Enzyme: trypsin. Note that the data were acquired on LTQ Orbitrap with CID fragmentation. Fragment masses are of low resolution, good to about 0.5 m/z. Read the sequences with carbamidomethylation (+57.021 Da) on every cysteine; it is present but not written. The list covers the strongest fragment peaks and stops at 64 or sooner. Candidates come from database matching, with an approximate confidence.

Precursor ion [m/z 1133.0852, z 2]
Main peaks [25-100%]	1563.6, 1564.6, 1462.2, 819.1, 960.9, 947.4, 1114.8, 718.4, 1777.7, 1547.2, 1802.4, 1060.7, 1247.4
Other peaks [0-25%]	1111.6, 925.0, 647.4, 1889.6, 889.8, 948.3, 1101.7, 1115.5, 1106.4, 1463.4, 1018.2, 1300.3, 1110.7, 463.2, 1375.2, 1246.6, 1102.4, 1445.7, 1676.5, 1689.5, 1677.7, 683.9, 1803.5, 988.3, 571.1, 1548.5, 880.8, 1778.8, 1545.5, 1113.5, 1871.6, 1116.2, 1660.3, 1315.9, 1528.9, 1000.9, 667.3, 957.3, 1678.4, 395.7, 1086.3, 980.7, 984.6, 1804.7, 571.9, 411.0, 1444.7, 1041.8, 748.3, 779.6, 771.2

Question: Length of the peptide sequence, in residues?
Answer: Its length is 22 residues.

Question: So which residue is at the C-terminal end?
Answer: Lysine, i.e. K.

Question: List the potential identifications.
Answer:
- TEDAATITSEDALKTAALSTQK (0.99)

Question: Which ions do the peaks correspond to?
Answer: 463.2 = y4; 571.1 = b6-H2O; 683.9 = b7-H2O; 718.4 = y7; 819.1 = y8; 925.0 = y18++; 947.4 = y9; 948.3 = y9 13C; 960.9 = y19++; 1060.7 = y10; 1113.5 = y11-H2O; 1116.2 = b11-H2O; 1246.6 = y12; 1300.3 = b13-H2O; 1545.5 = y15-H2O; 1563.6 = y15; 1564.6 = y15 13C; 1676.5 = y16; 1689.5 = b17; 1777.7 = y17; 1778.8 = y17 13C; 1871.6 = b19-H2O; 1889.6 = b19